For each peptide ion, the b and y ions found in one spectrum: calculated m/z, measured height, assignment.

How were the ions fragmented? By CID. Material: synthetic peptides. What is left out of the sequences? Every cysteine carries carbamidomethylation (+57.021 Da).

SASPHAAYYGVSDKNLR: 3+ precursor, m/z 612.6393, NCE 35
246.108, 39 [b3]
265.674, 59 [y4++]
366.704, 78 [y6++]
402.246, 39 [y3]
416.238, 20 [y7++]
444.749, 59 [y8++]
480.220, 39 [b5]
526.280, 59 [y9++]
530.341, 59 [y4]
551.257, 39 [b6]
607.812, 20 [y10++]
643.330, 196 [y11++]
645.368, 59 [y5]
678.849, 490 [y12++]
732.400, 177 [y6]
747.378, 294 [y13++]
785.358, 20 [b8]
795.905, 1000 [y14++]
831.468, 39 [y7]
839.421, 353 [y15++]
888.490, 39 [y8]
948.421, 20 [b9]
1005.442, 59 [b10]
1104.511, 20 [b11]

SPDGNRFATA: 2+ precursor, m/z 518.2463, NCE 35
185.092, 90 [b2]
191.103, 330 [y2]
262.140, 40 [y3]
283.158, 10 [y5++]
300.119, 200 [b3]
357.140, 50 [b4]
387.680, 60 [b7++]
409.208, 200 [y4]
423.199, 300 [b8++]
426.204, 50 [y8++]
471.183, 50 [b5]
473.723, 1000 [b9++]
474.730, 610 [y9++]
565.309, 110 [y5]
627.284, 220 [b6]
679.352, 110 [y6]
736.374, 370 [y7]
774.353, 250 [b7]
845.390, 910 [b8]
851.401, 390 [y8]
946.438, 20 [b9]
948.453, 10 [y9]

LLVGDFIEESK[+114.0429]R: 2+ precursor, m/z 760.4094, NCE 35
227.175, 70 [b2]
326.244, 30 [b3]
383.265, 50 [b4]
417.257, 160 [y2]
438.233, 20 [y6++]
498.292, 90 [b5]
504.289, 410 [y3]
511.767, 50 [y7++]
569.280, 120 [y8++]
597.791, 140 [y9++]
633.331, 380 [y4]
645.361, 180 [b6]
647.325, 1000 [y10++]
673.354, 60 [b11++]
703.867, 390 [y11++]
762.374, 30 [y5]
875.458, 450 [y6]
887.487, 140 [b8]
1016.530, 90 [b9]
1022.527, 340 [y7]
1103.562, 50 [b10]
1137.553, 130 [y8]
1194.575, 300 [y9]
1293.643, 150 [y10]
1345.700, 60 [b11]
1406.727, 10 [y11]